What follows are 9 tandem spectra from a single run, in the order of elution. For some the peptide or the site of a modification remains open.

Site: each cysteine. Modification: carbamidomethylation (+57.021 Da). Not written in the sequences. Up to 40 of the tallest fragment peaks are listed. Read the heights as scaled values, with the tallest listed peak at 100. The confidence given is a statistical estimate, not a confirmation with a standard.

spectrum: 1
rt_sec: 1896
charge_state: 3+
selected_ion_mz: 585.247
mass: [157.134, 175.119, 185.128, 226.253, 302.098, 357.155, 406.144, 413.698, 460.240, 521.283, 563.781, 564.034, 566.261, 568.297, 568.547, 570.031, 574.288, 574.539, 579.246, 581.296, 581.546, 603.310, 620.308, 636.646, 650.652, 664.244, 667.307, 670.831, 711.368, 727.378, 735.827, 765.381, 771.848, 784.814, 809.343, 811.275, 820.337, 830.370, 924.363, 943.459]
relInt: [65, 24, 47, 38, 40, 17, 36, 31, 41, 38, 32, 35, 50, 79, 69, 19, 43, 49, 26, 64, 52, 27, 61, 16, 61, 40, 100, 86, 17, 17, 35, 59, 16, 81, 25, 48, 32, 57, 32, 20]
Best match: DRS(ph)PQM(ox)LYTGSM(ox)QK (90%)
Modified residues: phosphorylation on S3, oxidation on M6 and oxidation on M12 | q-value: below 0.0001 | Observed mass: 1752.719 Da
Fragment matches:
357.155,b6-H3PO4^2
406.144,b6^2
413.698,b7-H3PO4^2
566.261,y5
579.246,p-H2O^3
603.310,y6-CH4SO
664.244,b5
667.307,y6
811.275,b6
830.370,y7
924.363,b7
943.459,y8

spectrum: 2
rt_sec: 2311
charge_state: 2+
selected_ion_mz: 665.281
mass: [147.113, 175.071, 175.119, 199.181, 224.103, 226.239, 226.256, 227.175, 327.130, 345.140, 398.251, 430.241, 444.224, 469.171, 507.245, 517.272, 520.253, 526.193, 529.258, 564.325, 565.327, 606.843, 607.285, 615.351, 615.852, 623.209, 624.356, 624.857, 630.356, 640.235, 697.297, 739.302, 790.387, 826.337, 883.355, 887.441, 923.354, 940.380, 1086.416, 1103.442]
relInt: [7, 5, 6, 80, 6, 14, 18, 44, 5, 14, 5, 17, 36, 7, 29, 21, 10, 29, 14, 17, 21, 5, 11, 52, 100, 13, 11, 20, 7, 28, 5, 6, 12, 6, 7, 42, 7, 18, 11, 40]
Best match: SSST(ph)PCLSPTGR (65%); or SSS(ph)TPCLSPTGR (30%)
Observed mass: 1328.547 Da
Fragment matches (first sequence):
175.071,b2
175.119,y1
345.140,b4-H3PO4
430.241,y4
444.224,y8^2
517.272,y5
529.258,y10-H3PO4^2
630.356,y6
790.387,y7
887.441,y8

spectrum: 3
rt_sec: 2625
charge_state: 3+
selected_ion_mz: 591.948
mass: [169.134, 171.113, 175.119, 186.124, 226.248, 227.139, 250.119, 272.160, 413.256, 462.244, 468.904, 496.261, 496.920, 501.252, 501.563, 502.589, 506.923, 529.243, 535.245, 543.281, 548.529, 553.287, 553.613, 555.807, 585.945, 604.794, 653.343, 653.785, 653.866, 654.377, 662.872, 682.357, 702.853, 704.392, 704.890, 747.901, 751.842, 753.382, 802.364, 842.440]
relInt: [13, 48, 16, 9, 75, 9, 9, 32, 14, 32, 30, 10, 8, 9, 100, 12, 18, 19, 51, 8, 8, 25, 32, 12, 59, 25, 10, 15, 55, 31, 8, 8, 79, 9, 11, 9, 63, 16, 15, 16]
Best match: GLTPVSES(ph)PRVS(ph)TKR (50%); or GLTPVS(ph)ESPRVS(ph)TKR (15%); or GLTPVSES(ph)PRVST(ph)KR (15%); or GLTPVS(ph)ESPRVST(ph)KR (5%)
Observed mass: 1772.822 Da
Fragment matches (first sequence):
171.113,b2
175.119,y1
272.160,b3
413.256,y7-H3PO4^2
462.244,y7^2
501.563,y12^3
535.245,y13^3
585.945,p-H2O^3
604.794,y10-H3PO4^2
653.785,y10^2
702.853,y12-H3PO4^2
751.842,y12^2
753.382,b8-H3PO4
802.364,y13^2

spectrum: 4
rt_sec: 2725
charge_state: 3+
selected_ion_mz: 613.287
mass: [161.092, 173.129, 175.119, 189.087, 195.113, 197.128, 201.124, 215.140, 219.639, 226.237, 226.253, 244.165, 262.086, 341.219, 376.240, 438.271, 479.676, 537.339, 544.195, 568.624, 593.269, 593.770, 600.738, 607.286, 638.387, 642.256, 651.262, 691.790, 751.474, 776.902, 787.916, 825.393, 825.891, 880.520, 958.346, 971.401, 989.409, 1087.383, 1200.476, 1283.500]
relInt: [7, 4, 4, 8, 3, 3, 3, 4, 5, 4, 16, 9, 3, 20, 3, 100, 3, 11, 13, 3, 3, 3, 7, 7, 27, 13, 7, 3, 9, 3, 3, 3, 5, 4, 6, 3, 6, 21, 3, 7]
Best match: TSSEKS(ph)EEELTVPPPK (55%); or TSS(ph)EKSEEELTVPPPK (40%)
Observed mass: 1836.839 Da
Fragment matches (first sequence):
161.092,a2
173.129,int(TV-CO)
189.087,b2
195.113,int(PP)
197.128,int(VP)
201.124,int(TV)
215.140,int(LT)
219.639,y4^2
244.165,y2
341.219,y3
376.240,y7^2
438.271,y4
479.676,b8^2
537.339,y5
544.195,b9^2
600.738,b10^2
607.286,p-H2O^3
638.387,y6
642.256,b11-H2O^2
651.262,b11^2
691.790,b12-H2O^2
751.474,y7
825.393,y14^2
825.891,y14^2 13C
880.520,y8
958.346,b8
989.409,b9-H3PO4
1087.383,b9
1200.476,b10
1283.500,b11-H2O

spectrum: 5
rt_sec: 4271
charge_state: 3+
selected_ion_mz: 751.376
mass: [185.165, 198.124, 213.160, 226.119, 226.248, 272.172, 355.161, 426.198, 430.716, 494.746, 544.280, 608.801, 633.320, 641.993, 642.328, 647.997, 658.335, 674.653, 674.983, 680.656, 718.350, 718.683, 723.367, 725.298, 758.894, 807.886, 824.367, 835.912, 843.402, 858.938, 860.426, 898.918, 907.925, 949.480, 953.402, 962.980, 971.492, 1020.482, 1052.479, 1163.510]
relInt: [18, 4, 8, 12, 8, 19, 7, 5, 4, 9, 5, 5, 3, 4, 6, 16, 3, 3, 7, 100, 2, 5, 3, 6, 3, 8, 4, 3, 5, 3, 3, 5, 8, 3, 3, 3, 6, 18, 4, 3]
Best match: VLPQEAPSLHQVEVGQTS(ph)PR (85%)
Modified residues: phosphorylation on S18 | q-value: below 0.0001 | Observed mass: 2251.106 Da
Fragment matches:
185.165,a2
213.160,b2
272.172,y2
355.161,int(PQE)
426.198,int(PQEA)
680.656,y18^3
718.350,y19^3
718.683,y19^3 13C
725.298,y6
758.894,y14-H3PO4^2
807.886,y14^2
824.367,y7
843.402,y15^2
858.938,y16-H3PO4^2
898.918,y16-H2O^2
907.925,y16^2
953.402,y8
971.492,y18-H3PO4^2
1020.482,y18^2
1052.479,y9
1163.510,y10-NH3

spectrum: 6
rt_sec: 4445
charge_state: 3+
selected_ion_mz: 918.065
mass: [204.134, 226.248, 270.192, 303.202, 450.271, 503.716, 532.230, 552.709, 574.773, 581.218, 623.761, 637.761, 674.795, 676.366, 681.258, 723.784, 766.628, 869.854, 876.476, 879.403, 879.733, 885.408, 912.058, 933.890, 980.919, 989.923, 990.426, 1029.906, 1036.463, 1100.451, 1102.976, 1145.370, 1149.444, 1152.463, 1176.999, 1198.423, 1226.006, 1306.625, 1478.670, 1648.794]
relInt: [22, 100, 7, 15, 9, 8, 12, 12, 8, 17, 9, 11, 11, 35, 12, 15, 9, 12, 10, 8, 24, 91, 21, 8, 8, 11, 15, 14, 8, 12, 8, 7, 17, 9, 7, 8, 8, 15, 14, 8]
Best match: RLS(ph)EDGNHDGIGDGNGSDSLPEFVGK (90%)
Modified residues: phosphorylation on S3 | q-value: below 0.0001 | Observed mass: 2751.173 Da
Fragment matches:
204.134,y2
270.192,b2
303.202,y3
450.271,y4
503.716,b9-H3PO4^2
532.230,b10-H3PO4^2
552.709,b9^2
581.218,b10^2
637.761,b11^2
674.795,b13-H3PO4^2
676.366,y6
681.258,b5
723.784,b13^2
876.476,y8
885.408,p-H3PO4^3
912.058,p-H2O^3
989.923,b20-H3PO4^2
990.426,b20-H3PO4^2 13C
1029.906,b20-H2O^2
1036.463,y21^2
1102.976,b22-H3PO4^2
1306.625,y13
1478.670,y15

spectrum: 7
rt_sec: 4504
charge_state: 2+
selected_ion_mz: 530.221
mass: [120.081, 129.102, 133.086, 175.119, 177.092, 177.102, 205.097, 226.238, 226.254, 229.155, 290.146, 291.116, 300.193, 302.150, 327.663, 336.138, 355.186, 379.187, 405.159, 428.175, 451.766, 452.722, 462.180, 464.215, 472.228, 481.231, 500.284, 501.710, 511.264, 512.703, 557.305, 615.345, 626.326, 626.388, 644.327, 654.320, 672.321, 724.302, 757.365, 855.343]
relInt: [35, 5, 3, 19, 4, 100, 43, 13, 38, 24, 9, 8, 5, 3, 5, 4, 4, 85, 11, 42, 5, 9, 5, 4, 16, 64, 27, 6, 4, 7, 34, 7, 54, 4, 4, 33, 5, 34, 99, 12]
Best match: GFMS(ph)GPLDR (99%)
Modified residues: phosphorylation on S4 | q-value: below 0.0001 | Observed mass: 1058.427 Da
Fragment matches:
120.081,immonium F
175.119,y1
177.102,a2
205.097,b2
290.146,y2
336.138,b3
379.187,y7-H3PO4^2
405.159,b4-H3PO4
428.175,y7^2
452.722,y8-H3PO4^2
462.180,b5-H3PO4
481.231,p-H3PO4^2
500.284,y4
501.710,y8^2
557.305,y5
626.326,y6-H3PO4
672.321,b7-H3PO4
724.302,y6
757.365,y7-H3PO4
855.343,y7

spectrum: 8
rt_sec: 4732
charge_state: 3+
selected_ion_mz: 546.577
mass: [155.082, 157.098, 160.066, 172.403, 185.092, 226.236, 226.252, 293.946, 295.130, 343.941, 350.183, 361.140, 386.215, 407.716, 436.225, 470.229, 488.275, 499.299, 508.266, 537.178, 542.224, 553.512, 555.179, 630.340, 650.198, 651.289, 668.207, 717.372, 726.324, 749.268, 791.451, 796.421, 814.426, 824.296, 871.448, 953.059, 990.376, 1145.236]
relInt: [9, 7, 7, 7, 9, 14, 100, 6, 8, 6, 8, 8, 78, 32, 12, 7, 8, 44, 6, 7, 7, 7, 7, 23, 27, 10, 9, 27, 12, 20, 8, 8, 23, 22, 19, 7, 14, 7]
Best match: HES(ph)FSVGPSMLGGPR (95%)
Modified residues: phosphorylation on S3 | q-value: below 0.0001 | Observed mass: 1636.709 Da
Fragment matches:
155.082,int(GP)
157.098,int(VG)
185.092,int(PS)
350.183,y7-H2O^2
386.215,y4
407.716,y8^2
436.225,y9^2
499.299,y5
630.340,y6
650.198,b5-H2O
668.207,b5
717.372,y7
726.324,b7-H3PO4
749.268,b6-H2O
796.421,y8-H2O
814.426,y8
824.296,b7
871.448,y9
990.376,b9-H2O

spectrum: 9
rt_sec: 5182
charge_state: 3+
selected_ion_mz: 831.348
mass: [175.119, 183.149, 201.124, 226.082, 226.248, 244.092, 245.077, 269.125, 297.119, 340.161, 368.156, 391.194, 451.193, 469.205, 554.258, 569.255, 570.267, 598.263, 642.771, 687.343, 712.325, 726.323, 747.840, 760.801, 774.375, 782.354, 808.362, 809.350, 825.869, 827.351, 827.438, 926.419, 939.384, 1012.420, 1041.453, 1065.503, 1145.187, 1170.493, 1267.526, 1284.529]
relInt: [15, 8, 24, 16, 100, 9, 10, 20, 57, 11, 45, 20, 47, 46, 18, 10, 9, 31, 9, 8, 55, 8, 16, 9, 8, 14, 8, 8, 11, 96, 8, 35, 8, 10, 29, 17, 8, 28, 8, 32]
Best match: (pyro)-QNAATFQSS(ph)PLNEDVDGTYSER (98%)
Modified residues: cyclisation to pyroglutamate on the N-terminus and phosphorylation on S9 | Observed mass: 2491.022 Da
Fragment matches:
175.119,y1
226.082,b2
244.092,int(NE)
245.077,int(ED)
269.125,a3
297.119,b3
340.161,a4
368.156,b4
391.194,y3
451.193,b5-H2O
469.205,b5
554.258,y4
569.255,int(PLNED)
598.263,b6-H2O
642.771,y11^2
712.325,y6
726.323,b7-H2O
747.840,y13^2
782.354,y14-H3PO4^2
809.350,y7-H2O
825.869,y15-H3PO4^2
827.351,y7
926.419,y8
1012.420,y17^2
1041.453,y9
1170.493,y10
1284.529,y11

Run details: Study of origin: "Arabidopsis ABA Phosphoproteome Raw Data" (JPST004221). Sample: Arabidopsis thaliana. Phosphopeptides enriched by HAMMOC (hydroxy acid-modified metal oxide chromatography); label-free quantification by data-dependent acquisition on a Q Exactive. Recorded for this sample: strain: Col-0; genotype: wild type; material: root; treatment: abscisic acid (ABA); dose: 50 µM; time: 0 min; extract: phosphopeptide enrichment (HAMMOC). The digest was prepared with trypsin. Instrument used: Q Exactive. Fragmentation used: HCD.